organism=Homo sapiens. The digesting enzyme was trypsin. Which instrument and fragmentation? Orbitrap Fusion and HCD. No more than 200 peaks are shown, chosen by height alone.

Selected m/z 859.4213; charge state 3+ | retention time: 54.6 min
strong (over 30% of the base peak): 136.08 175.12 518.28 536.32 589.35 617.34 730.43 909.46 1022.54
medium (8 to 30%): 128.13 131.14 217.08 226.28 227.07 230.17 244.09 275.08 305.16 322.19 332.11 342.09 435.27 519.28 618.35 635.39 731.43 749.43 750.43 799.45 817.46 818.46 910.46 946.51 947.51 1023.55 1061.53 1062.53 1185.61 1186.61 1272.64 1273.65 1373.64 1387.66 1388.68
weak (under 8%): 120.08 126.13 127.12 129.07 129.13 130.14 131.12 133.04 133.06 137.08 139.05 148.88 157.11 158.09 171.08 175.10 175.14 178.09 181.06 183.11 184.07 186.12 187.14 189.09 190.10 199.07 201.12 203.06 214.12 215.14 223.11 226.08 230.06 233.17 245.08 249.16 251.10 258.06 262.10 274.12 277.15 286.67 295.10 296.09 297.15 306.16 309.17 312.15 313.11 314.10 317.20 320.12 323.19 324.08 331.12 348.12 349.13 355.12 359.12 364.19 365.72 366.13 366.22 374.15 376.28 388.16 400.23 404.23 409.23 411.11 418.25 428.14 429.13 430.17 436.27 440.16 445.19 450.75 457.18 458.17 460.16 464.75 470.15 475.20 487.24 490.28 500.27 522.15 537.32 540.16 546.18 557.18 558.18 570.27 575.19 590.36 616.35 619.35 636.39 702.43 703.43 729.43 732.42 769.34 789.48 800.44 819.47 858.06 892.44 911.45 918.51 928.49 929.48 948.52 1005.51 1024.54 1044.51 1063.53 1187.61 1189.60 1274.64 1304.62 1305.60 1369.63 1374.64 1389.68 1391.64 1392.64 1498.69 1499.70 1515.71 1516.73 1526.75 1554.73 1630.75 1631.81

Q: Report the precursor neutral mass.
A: Applying (m/z − 1.00728) × 3 yields 2575.242 Da.

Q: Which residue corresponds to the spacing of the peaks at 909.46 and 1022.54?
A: The interval measures 113.08 and matches leucine or isoleucine (L/I), residue mass 113.08.

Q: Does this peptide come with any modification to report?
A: Yes. Present: a TMT 6/10/11-plex tag on the N-terminus and carbamidomethylation on C14.

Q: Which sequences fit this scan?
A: (tmt)-SSNVLSEDQDSYLC(cam)NVTLFR (high, 99%)

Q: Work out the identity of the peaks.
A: 120.08 [imm(F)] | 126.13 [reporter ion] | 127.12 [reporter ion] | 128.13 [reporter ion] | 129.13 [reporter ion] | 130.14 [reporter ion] | 131.14 [reporter ion] | 133.04 [imm(C(cam))] | 136.08 [imm(Y)] | 137.08 [imm(Y) isotope] | 157.11 [y_1-H2O] | 158.09 [y_1-NH3] | 175.12 [y_1] | 183.11 [internal LS-H2O] | 186.12 [internal NV-CO] | 187.14 [internal TL-CO] | 189.09 [internal SE-CO] | 199.07 [internal SE-H2O] | 201.12 [internal LS] | 203.06 [internal DS] | 214.12 [internal NV] | 215.14 [internal TL] | 217.08 [internal SE] | 223.11 [internal SY-CO] | 227.07 [internal ED-H2O] | 230.17 [tag ion] | 244.09 [internal DQ] | 245.08 [internal ED] | 249.16 [internal YL-CO] | 251.10 [internal SY] | 274.12 [internal LC(cam)] | 275.08 [internal C(cam)N] | 277.15 [internal YL] | 305.16 [y_2-NH3] | 306.16 [y_2-NH3 isotope] | 313.11 [internal QDS-H2O] | 314.10 [internal SED-H2O] | 317.20 [b_1] | 322.19 [y_2] | 323.19 [y_2 isotope] | 331.12 [internal QDS] | 332.11 [internal SED] | 348.12 [internal DSY-H2O] | 359.12 [internal DQD] | 366.13 [internal DSY] | 374.15 [internal C(cam)NV] | 388.16 [internal LC(cam)N] | 404.23 [b_2] | 418.25 [y_3-NH3] | 435.27 [y_3] | 436.27 [y_3 isotope] | 445.19 [internal LSED] | 490.28 [a_3] | 500.27 [b_3-H2O] | 518.28 [b_3] | 519.28 [b_3 isotope] | 536.32 [y_4] | 537.32 [y_4 isotope] | 589.35 [a_4] | 590.36 [a_4 isotope] | 617.34 [b_4] | 618.35 [b_4 isotope] | 619.35 [b_4 2nd isotope] | 635.39 [y_5] | 636.39 [y_5 isotope] | 702.43 [a_5] | 703.43 [a_5 isotope] | 730.43 [b_5] | 731.43 [b_5 isotope] | 749.43 [y_6] | 750.43 [y_6 isotope] | 799.45 [b_6-H2O] | 817.46 [b_6] | 818.46 [b_6 isotope] | 819.47 [b_6 2nd isotope] | 892.44 [y_7-NH3] | 909.46 [y_7] | 910.46 [y_7 isotope] | 911.45 [y_7 2nd isotope] | 918.51 [a_7] | 928.49 [b_7-H2O] | 946.51 [b_7] | 947.51 [b_7 isotope] | 948.52 [b_7 2nd isotope] | 1005.51 [y_8-NH3] | 1022.54 [y_8] | 1023.55 [y_8 isotope] | 1024.54 [y_8 2nd isotope] | 1044.51 [b_8-NH3] | 1061.53 [b_8] | 1062.53 [b_8 isotope] | 1185.61 [y_9] | 1186.61 [y_9 isotope] | 1187.61 [y_9 2nd isotope] | 1189.60 [b_9] | 1272.64 [y_10] | 1273.65 [y_10 isotope] | 1274.64 [y_10 2nd isotope] | 1304.62 [b_10] | 1373.64 [b_11-H2O] | 1374.64 [b_11-H2O isotope] | 1387.66 [y_11] | 1391.64 [b_11] | 1392.64 [b_11 isotope] | 1498.69 [y_12-NH3] | 1499.70 [y_12-NH3 isotope] | 1515.71 [y_12] | 1630.75 [y_13]